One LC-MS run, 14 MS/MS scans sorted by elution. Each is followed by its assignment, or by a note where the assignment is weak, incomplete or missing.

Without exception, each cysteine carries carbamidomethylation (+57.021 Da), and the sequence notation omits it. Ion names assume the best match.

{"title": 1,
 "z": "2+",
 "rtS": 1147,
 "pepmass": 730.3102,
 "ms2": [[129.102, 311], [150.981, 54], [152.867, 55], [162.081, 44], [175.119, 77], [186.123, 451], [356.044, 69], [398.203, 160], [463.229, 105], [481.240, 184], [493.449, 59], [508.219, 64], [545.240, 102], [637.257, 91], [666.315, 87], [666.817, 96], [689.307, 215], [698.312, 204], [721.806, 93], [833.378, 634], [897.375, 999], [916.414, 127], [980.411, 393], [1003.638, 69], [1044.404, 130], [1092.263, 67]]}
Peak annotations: 175.12 -> y1, 398.20 -> b4-H2O, 508.22 -> y4, 545.24 -> b5-H2O, 637.26 -> y5, 698.31 -> prec-CH4SO^2, 721.81 -> prec-NH3^2, 833.38 -> y7-CH4SO, 897.38 -> y7, 980.41 -> y8-CH4SO, 1044.40 -> y8
Best hit: ETGKM(+15.99)PYEAM(+15.99)DR (90%)
Mods: oxidation on M5 and oxidation on M10
From protein: GldM (gldM, A5FIT0)
Organism: Flavobacterium johnsoniae

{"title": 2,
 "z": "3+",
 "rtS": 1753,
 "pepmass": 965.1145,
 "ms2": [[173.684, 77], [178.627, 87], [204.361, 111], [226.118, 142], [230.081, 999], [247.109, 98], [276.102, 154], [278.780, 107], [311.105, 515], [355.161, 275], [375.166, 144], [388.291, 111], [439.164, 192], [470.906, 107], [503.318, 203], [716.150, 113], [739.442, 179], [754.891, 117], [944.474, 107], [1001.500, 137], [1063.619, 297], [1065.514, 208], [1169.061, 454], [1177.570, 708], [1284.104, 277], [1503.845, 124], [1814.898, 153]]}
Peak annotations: 226.12 -> PQ internal, 247.11 -> b2-CH4SO, 276.10 -> M(+15.99)Q internal, 311.11 -> b2, 355.16 -> PQE internal, 375.17 -> b3-CH4SO, 388.29 -> y3, 439.16 -> b3, 503.32 -> y4, 739.44 -> y6, 1063.62 -> y9, 1169.06 -> y21-NH3^2, 1177.57 -> y21^2, 1814.90 -> y16
Best hit: YM(+15.99)QTPQENASGYDQNSPINHVDKLK (90%)
Mods: oxidation on M2
From protein: Peptidase family S9B, dipeptidylpeptidase IV domain protein (Fjoh_1419, A5FK22)
Organism: Flavobacterium johnsoniae

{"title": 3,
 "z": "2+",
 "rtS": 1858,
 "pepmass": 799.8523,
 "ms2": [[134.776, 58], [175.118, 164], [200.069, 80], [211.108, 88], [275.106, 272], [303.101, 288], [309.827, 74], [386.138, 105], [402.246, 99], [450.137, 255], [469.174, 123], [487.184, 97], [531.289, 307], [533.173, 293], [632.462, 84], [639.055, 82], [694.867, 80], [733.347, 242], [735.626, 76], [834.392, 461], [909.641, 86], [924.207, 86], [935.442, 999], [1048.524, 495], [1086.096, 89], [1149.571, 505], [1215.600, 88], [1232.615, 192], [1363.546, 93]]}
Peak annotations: 175.12 -> y1, 275.11 -> a2, 303.10 -> b2, 386.14 -> b3-CH4SO, 402.25 -> y3, 450.14 -> b3, 487.18 -> b4-CH4SO, 531.29 -> y4, 533.17 -> b4-H2O, 733.35 -> y6, 834.39 -> y7, 935.44 -> y8, 1048.52 -> y9, 1149.57 -> y10, 1232.62 -> y11-CH4SO
Best hit: (+42.01)-MEM(+15.99)TLTTSDEQVR (98%)
Mods: acetylation on the N-terminus and oxidation on M3
From protein: Cytochrome c oxidase, subunit III (Fjoh_1659, A5FJD1)
Organism: Flavobacterium johnsoniae

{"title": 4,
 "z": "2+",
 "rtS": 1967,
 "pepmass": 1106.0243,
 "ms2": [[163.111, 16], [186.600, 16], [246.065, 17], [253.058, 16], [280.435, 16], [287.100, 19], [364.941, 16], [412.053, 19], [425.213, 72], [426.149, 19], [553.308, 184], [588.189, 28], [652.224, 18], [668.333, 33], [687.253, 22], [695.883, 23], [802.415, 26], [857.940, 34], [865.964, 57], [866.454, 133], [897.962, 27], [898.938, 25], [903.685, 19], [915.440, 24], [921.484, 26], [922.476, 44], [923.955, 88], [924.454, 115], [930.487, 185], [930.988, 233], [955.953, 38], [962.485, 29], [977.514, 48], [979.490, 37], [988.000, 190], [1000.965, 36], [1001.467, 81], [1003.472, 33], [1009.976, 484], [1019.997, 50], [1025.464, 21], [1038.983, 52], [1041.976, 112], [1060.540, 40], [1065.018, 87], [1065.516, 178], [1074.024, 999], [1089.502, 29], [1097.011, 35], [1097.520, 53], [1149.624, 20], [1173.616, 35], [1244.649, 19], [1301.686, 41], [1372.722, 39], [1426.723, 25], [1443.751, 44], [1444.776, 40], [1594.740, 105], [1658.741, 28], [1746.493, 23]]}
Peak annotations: 553.31 -> y4, 588.19 -> b6, 668.33 -> y5, 687.25 -> b7, 865.96 -> y16-CH4SO^2, 897.96 -> y16^2, 930.49 -> y17-CH4SO^2, 930.99 -> y17-CH4SO^2 iso1, 962.49 -> y17^2, 977.51 -> y8-NH3, 988.00 -> y18-CH4SO^2, 1020.00 -> y18^2, 1074.02 -> prec-CH4SO^2, 1097.01 -> prec-H2O^2, 1097.52 -> prec-NH3^2, 1594.74 -> b16-CH4SO, 1658.74 -> b16
Best hit: GDDEGNVAAQLM(+15.99)GIRDYSRK (90%)
Mods: oxidation on M12
From protein: RagB/SusD domain protein (Fjoh_1561, A5FJL9)
Organism: Flavobacterium johnsoniae

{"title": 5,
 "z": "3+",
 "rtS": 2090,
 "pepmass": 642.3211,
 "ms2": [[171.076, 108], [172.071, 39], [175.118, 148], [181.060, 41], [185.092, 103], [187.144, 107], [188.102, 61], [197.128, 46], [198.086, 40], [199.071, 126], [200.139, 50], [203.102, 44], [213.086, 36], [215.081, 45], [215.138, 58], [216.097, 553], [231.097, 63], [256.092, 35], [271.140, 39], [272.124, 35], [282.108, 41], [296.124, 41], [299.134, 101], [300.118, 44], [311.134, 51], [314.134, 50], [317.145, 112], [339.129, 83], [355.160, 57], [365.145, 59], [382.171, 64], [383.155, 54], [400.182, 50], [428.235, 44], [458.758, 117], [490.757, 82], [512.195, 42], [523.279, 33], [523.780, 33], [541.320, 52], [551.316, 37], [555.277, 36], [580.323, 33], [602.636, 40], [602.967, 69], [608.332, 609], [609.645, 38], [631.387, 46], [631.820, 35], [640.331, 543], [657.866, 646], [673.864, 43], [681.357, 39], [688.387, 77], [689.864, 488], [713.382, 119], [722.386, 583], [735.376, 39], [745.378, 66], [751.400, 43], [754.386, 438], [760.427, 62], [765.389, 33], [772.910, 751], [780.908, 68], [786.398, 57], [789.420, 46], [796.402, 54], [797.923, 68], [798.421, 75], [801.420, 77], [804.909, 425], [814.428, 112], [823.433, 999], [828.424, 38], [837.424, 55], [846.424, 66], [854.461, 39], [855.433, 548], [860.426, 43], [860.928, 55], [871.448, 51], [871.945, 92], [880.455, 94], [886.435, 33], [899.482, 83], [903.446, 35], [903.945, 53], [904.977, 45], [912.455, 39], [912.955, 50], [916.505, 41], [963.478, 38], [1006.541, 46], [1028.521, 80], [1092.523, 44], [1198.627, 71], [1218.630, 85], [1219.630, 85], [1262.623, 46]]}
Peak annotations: 175.12 -> y1, 188.10 -> a2, 198.09 -> b2-H2O, 199.07 -> b2-NH3, 216.10 -> b2, 299.13 -> b3-H2O, 300.12 -> b3-NH3, 317.15 -> b3, 400.18 -> b4-H2O, 428.24 -> y3-NH3, 458.76 -> y7-CH4SO^2, 490.76 -> y7^2, 523.28 -> y8-CH4SO^2, 523.78 -> y8-CH4SO^2 iso1, 541.32 -> y4-NH3, 555.28 -> y8^2, 608.33 -> y10-CH4SO^2, 631.82 -> y10-NH3^2, 640.33 -> y10^2, 657.87 -> y11-CH4SO^2, 681.36 -> y11-NH3^2, 688.39 -> y5-NH3, 689.86 -> y11^2, 722.39 -> y12-CH4SO^2, 745.38 -> y12-H2O^2, 754.39 -> y12^2, 772.91 -> y13-CH4SO^2, 796.40 -> y13-NH3^2, 804.91 -> y13^2, 823.43 -> y14-CH4SO^2, 846.42 -> y14-H2O^2, 855.43 -> y14^2, 880.46 -> y15-CH4SO^2, 903.45 -> y15-H2O^2, 903.95 -> y15-NH3^2, 912.46 -> y15^2, 912.96 -> y15^2 iso1, 916.51 -> y7-CH4SO, 963.48 -> y7-NH3, 1092.52 -> y8-NH3, 1262.62 -> y10-NH3
Best hit: TNTTEVGLEM(+15.99)QFLNRR (99%)
Mods: oxidation on M10
From protein: SusC-like TonB-dependent receptor (Fjoh_0403, A5FMY7)
Organism: Flavobacterium johnsoniae

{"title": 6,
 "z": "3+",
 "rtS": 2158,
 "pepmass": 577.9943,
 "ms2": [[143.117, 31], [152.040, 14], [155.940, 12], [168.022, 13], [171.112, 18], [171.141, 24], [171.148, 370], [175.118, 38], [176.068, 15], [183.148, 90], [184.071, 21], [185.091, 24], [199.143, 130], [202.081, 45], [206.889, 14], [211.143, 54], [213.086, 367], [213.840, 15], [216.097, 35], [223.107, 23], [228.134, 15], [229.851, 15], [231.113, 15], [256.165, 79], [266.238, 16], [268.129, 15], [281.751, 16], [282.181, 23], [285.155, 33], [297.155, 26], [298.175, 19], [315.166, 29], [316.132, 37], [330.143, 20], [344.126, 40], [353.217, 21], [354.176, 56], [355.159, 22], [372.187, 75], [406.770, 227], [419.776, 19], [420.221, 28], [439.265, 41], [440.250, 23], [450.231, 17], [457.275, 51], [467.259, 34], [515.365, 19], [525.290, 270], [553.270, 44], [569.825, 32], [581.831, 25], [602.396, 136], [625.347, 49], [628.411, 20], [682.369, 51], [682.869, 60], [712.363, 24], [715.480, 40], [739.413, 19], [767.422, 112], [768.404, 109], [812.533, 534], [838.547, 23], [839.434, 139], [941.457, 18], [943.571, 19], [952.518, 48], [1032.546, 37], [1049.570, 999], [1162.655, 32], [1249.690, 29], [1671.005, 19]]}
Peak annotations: 143.12 -> GL-CO internal, 171.11 -> GL internal, 171.15 -> a2, 175.12 -> y1, 183.15 -> LP-CO internal, 184.07 -> NS-H2O internal, 199.14 -> b2, 202.08 -> NS internal, 211.14 -> LP internal, 216.10 -> NT internal, 228.13 -> LN internal, 256.17 -> b3, 282.18 -> PIA internal, 285.16 -> GLN internal, 297.16 -> LNS-H2O internal, 298.18 -> SLP internal, 315.17 -> LNS internal, 372.19 -> GLNS internal, 420.22 -> y7^2, 450.23 -> ASKY internal, 525.29 -> y9^2, 553.27 -> y4, 581.83 -> y10^2, 625.35 -> y11^2, 682.37 -> y12^2, 682.87 -> y12^2 iso1, 767.42 -> y14^2, 768.40 -> y6, 839.43 -> y7, 952.52 -> y8, 1032.55 -> y9-NH3, 1049.57 -> y9, 1162.66 -> y10, 1249.69 -> y11
Best hit: VVGLNSLPIASKYNTR (99%)
Mods: none
From protein: Vacuolar membrane protease (Fjoh_0871, A5FLL2)
Organism: Flavobacterium johnsoniae

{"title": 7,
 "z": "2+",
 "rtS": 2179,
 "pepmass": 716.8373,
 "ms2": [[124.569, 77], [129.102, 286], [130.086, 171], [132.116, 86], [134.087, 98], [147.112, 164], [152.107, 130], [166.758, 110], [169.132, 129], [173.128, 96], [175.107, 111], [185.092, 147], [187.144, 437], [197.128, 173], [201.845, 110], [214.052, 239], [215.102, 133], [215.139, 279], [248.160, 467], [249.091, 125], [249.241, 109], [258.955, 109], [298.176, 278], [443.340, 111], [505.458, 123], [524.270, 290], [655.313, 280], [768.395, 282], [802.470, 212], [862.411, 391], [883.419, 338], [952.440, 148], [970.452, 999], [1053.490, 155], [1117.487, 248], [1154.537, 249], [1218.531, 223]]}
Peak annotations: 129.10 -> y1-H2O, 130.09 -> y1-NH3, 147.11 -> y1, 187.14 -> a2, 197.13 -> b2-H2O, 215.14 -> b2, 248.16 -> y2, 249.09 -> TM(+15.99) internal, 298.18 -> b3-H2O, 524.27 -> y4, 655.31 -> y5, 768.40 -> y6, 883.42 -> y7, 952.44 -> y8-H2O, 970.45 -> y8, 1053.49 -> y9-CH4SO, 1117.49 -> y9, 1154.54 -> y10-CH4SO, 1218.53 -> y10
Best hit: LTTM(+15.99)SDLMFETK (99%)
Mods: oxidation on M4
From protein: Glutamate dehydrogenase (Fjoh_0709, A5FM17)
Organism: Flavobacterium johnsoniae

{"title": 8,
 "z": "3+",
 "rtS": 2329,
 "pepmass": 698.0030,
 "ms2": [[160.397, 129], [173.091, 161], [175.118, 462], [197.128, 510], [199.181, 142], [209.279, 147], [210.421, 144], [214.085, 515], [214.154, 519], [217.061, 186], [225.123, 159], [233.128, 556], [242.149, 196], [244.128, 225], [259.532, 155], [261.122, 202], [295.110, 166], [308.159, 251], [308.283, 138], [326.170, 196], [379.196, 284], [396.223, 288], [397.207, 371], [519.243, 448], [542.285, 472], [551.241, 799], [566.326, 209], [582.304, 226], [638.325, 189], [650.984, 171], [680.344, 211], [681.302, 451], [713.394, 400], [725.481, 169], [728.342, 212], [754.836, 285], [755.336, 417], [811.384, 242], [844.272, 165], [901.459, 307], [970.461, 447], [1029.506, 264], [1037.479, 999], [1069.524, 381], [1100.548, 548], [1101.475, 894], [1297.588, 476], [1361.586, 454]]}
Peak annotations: 175.12 -> y1, 214.15 -> a2, 225.12 -> b2-NH3, 242.15 -> b2, 244.13 -> TAA internal, 326.17 -> b3-NH3, 396.22 -> b4-H2O, 397.21 -> b4-NH3, 519.24 -> y9-CH4SO^2, 542.29 -> y4, 551.24 -> y9^2, 566.33 -> b6-H2O, 681.30 -> y11^2, 713.39 -> b7-H2O, 728.34 -> y6, 754.84 -> y12^2, 755.34 -> y12^2 iso1, 811.38 -> y7-CH4SO, 1037.48 -> y9-CH4SO, 1101.48 -> y9, 1297.59 -> y11-CH4SO, 1361.59 -> y11
Best hit: QLTAAVFPYPEM(+15.99)ADHMVR (90%)
Mods: oxidation on M12
From protein: Hypothetical lipoprotein (Fjoh_2036, A5FIA1)
Organism: Flavobacterium johnsoniae

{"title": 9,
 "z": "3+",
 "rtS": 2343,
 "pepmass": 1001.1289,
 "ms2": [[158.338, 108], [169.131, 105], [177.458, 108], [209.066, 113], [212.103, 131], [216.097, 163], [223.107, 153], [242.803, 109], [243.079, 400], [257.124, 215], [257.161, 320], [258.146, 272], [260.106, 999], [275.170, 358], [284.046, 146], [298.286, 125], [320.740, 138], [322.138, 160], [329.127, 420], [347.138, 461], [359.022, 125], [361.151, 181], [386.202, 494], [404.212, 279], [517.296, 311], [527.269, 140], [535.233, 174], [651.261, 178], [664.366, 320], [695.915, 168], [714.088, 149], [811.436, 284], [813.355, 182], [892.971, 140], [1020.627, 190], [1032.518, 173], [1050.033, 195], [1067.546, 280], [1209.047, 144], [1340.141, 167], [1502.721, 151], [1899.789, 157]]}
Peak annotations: 216.10 -> QS internal, 243.08 -> b2-NH3, 257.12 -> QQ internal, 257.16 -> y2-H2O, 258.15 -> y2-NH3, 260.11 -> b2, 275.17 -> y2, 322.14 -> SYA internal, 329.13 -> b3-H2O, 347.14 -> b3, 386.20 -> y3-H2O, 404.21 -> y3, 517.30 -> y4, 664.37 -> y5, 811.44 -> y6, 1067.55 -> y8
Best hit: MQSYAEEAVSAHM(+15.99)QNLQQQFFIEQK (90%)
Mods: oxidation on M13
From protein: Candidate bifunctional family GT51 beta-glycosyltransferase/PBP transpeptidase (Candidate murein polymerase) Glycosyltransferase family 51 (Fjoh_0889, A5FLJ8)
Organism: Flavobacterium johnsoniae

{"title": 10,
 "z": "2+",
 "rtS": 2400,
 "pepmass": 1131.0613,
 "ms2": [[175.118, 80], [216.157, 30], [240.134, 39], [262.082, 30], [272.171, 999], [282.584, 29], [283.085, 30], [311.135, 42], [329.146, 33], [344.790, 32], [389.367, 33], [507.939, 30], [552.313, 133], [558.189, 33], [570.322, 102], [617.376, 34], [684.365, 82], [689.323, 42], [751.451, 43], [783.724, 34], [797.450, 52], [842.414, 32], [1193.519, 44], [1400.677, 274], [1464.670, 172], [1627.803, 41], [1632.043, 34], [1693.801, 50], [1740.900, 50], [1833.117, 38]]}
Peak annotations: 175.12 -> y1, 272.17 -> y2, 311.14 -> b3-H2O, 329.15 -> b3, 552.31 -> b5-H2O, 570.32 -> b5, 684.37 -> b6, 689.32 -> y6, 797.45 -> b7, 1400.68 -> y13-CH4SO, 1464.67 -> y13, 1627.80 -> y15-CH4SO
Best hit: EAQKLNIPVFAM(+15.99)VDTNSDPR (90%)
Mods: oxidation on M12
From protein: Small ribosomal subunit protein uS2 (rpsB, A5FJG9)
Organism: Flavobacterium johnsoniae

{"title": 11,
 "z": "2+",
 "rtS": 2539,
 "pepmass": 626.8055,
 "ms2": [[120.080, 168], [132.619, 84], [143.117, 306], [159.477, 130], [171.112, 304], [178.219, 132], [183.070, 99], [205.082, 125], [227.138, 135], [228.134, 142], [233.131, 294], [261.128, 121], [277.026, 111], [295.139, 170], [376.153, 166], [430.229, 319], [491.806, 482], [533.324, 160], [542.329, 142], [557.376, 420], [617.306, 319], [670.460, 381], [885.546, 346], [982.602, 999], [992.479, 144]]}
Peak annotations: 120.08 -> imm. F, 233.13 -> a2, 261.13 -> b2, 376.15 -> b3, 617.31 -> y6, 992.48 -> y9
Best hit: M(+15.99)IDLFPMANGK (90%)
Mods: oxidation on M1
From protein: RagB/SusD domain protein (Fjoh_4094, A5FCG9)
Organism: Flavobacterium johnsoniae

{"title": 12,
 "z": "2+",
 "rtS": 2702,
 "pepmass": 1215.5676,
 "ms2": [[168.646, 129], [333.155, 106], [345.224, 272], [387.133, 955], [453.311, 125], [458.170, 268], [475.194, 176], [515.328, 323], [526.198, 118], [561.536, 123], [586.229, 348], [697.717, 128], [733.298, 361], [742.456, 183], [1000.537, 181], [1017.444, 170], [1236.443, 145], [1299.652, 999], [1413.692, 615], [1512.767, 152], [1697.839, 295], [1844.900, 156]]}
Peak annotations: 333.16 -> QFG internal, 345.22 -> y3, 387.13 -> b3, 458.17 -> b4, 475.19 -> QM(+15.99)AQ internal, 515.33 -> y5, 586.23 -> b5, 733.30 -> b6, 742.46 -> y7, 1000.54 -> y9, 1017.44 -> b9, 1299.65 -> y12, 1413.69 -> y13, 1512.77 -> y14, 1697.84 -> y16, 1844.90 -> y17
Best hit: (-17.03)-QQM(+15.99)AQFGQVNPSDEEVQGIVAR (99%)
Mods: cyclisation to pyroglutamate on the N-terminus and oxidation on M3
From protein: Trigger factor, N-terminal domain protein (Fjoh_1701, A5FJ86)
Organism: Flavobacterium johnsoniae

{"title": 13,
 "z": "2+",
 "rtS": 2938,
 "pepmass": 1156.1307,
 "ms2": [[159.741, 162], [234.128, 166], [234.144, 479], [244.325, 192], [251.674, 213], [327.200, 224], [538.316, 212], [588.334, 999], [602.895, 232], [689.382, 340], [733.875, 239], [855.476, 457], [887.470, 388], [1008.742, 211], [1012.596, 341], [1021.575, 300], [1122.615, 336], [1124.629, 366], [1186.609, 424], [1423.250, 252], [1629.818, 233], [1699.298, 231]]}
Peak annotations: 234.14 -> y2, 538.32 -> b5, 588.33 -> y6, 689.38 -> y7, 855.48 -> y16-CH4SO^2, 887.47 -> y16^2, 1012.60 -> y10, 1124.63 -> y11-NH3
Best hit: (-17.03)-QLIISPPM(+15.99)KYEPLITPTGVSK (90%)
Mods: cyclisation to pyroglutamate on the N-terminus and oxidation on M8
From protein: Hypothetical lipoprotein (Fjoh_0663, A5FM71)
Organism: Flavobacterium johnsoniae

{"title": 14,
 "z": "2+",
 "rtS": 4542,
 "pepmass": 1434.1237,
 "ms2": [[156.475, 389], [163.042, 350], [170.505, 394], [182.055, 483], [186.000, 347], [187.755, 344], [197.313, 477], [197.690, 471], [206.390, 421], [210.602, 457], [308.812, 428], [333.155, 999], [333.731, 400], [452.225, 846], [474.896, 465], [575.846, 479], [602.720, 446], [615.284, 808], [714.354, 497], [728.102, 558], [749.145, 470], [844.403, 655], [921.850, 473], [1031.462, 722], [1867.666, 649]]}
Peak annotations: 333.16 -> b3, 452.23 -> y3, 615.28 -> y4, 714.35 -> y5, 1031.46 -> y8
Best hit: NAFVGNNIM(+15.99)YSFTTEMGMEVYYNR (40%); NAFVGNNIMYSFTTEM(+15.99)GMEVYYNR (20%); none of these (40%)
Positional isomers that this scan does not fully resolve.

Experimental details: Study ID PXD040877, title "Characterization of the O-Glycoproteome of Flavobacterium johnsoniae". Species of origin: Flavobacterium johnsoniae UW101. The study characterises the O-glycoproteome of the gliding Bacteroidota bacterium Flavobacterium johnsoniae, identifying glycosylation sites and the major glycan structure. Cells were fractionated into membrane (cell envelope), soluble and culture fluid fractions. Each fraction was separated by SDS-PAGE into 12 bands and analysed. Experimental condition: strain: UW101; extract: SDS-PAGE gel bands, trypsin digest. Enzyme used for proteolysis: trypsin. Acquisition was done on Orbitrap Fusion Lumos.